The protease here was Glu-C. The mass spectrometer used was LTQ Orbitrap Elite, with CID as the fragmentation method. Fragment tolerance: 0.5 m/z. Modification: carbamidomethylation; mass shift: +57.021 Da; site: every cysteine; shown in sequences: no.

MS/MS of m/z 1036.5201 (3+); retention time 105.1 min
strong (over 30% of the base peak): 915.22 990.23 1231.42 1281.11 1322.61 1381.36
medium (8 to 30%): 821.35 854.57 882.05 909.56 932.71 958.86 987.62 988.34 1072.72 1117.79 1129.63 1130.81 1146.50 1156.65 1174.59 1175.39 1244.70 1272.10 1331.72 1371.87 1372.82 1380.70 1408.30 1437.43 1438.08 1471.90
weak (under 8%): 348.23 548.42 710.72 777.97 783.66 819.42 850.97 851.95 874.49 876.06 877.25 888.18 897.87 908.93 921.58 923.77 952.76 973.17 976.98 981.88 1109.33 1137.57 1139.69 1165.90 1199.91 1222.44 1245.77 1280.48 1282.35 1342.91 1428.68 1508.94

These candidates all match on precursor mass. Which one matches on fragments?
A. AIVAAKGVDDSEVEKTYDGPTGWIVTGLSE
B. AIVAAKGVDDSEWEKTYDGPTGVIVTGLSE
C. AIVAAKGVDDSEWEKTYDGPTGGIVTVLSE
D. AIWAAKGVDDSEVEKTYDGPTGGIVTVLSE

C. Matches among the b and y ions: 8 for A, 20 for B, 24 for C and 20 for D.

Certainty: 99%
Peaks accounted for:
* 990.23 = b18 2+
* 1281.11 = b25 2+
* 1231.42 = b24 2+
* 1322.61 = b26-H2O 2+ or b26-NH3 2+
* 1117.79 = b21 2+
* 1129.63 = y12
* 932.71 = b17 2+
* 1380.70 = b27 2+
* 1174.59 = b23 2+
* 1146.50 = b22 2+
* 1437.43 = b28 2+
* 1244.70 = y13
* 1130.81 = y12 isotope
* 1272.10 = b25-H2O 2+ or b25-NH3 2+
* 1471.90 = b14 or b29-H2O 2+
* 821.35 = b24 3+
* 987.62 = b29 3+
* 1371.87 = b27-H2O 2+
* 1156.65 = b12
* 958.86 = b28 3+
* 854.57 = b25 3+
* 1072.72 = y11
* 850.97 = b16 2+
* 1245.77 = y13 isotope
* 548.42 = y5
* 1199.91 = y22 2+
* 1342.91 = b13
* 348.23 = y3
* 874.49 = y9
* 1508.94 = y15
* 1139.69 = b12-NH3